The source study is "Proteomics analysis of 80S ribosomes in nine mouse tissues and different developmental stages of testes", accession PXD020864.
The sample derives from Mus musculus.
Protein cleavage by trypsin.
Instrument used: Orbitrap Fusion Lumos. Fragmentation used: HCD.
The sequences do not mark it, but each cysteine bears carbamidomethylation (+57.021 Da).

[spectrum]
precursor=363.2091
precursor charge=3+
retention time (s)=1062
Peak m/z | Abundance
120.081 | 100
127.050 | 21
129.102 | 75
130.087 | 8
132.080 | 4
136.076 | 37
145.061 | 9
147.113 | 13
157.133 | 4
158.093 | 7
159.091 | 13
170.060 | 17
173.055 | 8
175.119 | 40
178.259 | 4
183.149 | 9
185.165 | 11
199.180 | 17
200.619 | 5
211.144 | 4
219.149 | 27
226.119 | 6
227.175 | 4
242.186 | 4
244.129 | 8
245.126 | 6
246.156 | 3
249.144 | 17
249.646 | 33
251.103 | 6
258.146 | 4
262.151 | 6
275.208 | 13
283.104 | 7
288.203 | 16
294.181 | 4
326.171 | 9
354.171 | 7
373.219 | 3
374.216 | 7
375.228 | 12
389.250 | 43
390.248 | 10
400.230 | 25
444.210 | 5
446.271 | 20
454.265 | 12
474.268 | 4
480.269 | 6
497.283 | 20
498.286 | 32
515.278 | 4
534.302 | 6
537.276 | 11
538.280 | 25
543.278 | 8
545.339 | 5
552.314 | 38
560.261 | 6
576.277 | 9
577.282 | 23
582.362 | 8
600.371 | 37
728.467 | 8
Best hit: KEDAVVAISR, probability 0.90
Mods: none | Chemical formula: C46H82N14O16 | Matched intensity: 10% | Source protein: ATP-binding cassette sub-family A member 6 (Abca6, Q8K441) | Protein positions: 1393-1402 | Protein's organism: Mus musculus | Measured neutral mass: 1086.605 Da | Stretches of unproven order: K1-E2, D3-A4, A7-I8
Matched peaks: 158.093 y1-NH3; 175.119 y1; 245.126 y2-NH3; 258.146 b2; 262.151 y2; 444.210 b4; 446.271 y4; 543.278 b5; 545.339 y5